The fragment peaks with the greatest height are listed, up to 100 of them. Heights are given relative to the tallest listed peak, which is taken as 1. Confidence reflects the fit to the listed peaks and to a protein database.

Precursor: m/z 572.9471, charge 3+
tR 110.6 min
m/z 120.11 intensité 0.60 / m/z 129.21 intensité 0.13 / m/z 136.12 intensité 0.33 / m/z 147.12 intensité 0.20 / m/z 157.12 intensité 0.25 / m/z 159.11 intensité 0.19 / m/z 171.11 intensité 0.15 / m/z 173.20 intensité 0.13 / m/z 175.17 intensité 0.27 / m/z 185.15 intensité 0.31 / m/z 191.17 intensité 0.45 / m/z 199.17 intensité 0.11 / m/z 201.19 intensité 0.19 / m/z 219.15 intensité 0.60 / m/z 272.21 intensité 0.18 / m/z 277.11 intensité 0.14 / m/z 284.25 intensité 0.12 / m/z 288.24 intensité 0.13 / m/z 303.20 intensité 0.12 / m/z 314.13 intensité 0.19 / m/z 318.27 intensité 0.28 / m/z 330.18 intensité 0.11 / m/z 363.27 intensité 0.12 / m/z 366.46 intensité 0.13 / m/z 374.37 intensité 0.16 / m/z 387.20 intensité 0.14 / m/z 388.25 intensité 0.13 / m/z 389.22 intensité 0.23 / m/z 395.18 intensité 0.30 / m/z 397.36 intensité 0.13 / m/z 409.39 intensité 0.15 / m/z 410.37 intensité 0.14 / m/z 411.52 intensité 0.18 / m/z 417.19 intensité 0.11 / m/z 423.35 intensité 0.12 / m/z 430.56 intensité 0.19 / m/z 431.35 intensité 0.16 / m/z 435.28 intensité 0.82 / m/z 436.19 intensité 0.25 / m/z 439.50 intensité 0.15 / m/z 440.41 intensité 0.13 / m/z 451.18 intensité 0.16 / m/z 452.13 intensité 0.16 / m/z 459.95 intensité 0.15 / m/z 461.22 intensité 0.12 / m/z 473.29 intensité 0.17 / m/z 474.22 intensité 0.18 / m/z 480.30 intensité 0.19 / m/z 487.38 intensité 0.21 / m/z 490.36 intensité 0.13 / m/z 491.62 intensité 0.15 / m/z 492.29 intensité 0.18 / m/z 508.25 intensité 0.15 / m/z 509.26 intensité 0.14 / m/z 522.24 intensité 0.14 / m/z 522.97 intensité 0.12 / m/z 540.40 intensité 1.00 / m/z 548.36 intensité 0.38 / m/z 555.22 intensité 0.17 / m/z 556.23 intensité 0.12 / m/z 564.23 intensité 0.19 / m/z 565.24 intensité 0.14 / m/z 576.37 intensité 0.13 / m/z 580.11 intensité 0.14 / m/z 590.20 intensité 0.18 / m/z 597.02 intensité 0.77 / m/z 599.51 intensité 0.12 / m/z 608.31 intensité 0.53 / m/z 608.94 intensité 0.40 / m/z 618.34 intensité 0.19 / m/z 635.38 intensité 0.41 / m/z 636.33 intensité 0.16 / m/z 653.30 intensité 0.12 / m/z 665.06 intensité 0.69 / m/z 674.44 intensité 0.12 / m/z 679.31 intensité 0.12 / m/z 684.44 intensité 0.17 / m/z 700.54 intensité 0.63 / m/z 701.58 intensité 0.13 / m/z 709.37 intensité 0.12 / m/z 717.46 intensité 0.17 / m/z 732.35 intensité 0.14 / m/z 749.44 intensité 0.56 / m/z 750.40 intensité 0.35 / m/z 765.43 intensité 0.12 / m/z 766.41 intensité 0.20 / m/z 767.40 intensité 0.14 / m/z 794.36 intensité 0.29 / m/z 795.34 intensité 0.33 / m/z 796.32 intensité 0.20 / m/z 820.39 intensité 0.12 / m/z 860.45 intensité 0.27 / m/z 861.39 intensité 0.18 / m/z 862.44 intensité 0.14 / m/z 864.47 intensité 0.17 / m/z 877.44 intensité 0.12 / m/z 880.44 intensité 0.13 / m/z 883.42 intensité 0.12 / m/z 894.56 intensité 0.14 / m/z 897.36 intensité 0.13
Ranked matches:
  IAEM(ox)EYSGANSIFLR (confidence 0.99)
Chemical formula: C75H117N19O25S | Monoisotopic mass: 1715.8189 Da | Mass error: +0.3 ppm | Bonds covered: 12 of 14 | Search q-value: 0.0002 | Protein: Bystin (Bysl, O54825) | Species: Mus musculus | Precursor neutral mass: 1715.819 Da | Order taken from the database: I1-A2, Y6-S7
Marked peaks: 120.11 Imm-F, 136.12 Imm-Y, 157.12 a2 or y1-H2O, 175.17 y1, 185.15 b2, 288.24 y2, 314.13 b3, 435.28 y3, 436.19 y3+i, 439.50 y8²⁺, 461.22 b4, 548.36 y4, 590.20 b5, 618.34 y5-NH3, 635.38 y5, 636.33 y5+i, 749.44 y6, 750.40 y6+i, 820.39 y7, 877.44 y8, 897.36 b8

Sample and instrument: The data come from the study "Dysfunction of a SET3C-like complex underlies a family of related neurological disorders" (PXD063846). Organism(s): Mus musculus. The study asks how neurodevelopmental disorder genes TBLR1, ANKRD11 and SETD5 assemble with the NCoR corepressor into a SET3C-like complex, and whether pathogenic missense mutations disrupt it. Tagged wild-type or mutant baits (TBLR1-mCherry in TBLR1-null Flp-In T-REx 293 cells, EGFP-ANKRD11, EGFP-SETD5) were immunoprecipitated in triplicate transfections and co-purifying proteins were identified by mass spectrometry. Protein cleavage by trypsin. Spectra were acquired by HCD fragmentation. Fragment masses are of low resolution, good to about 0.5 m/z.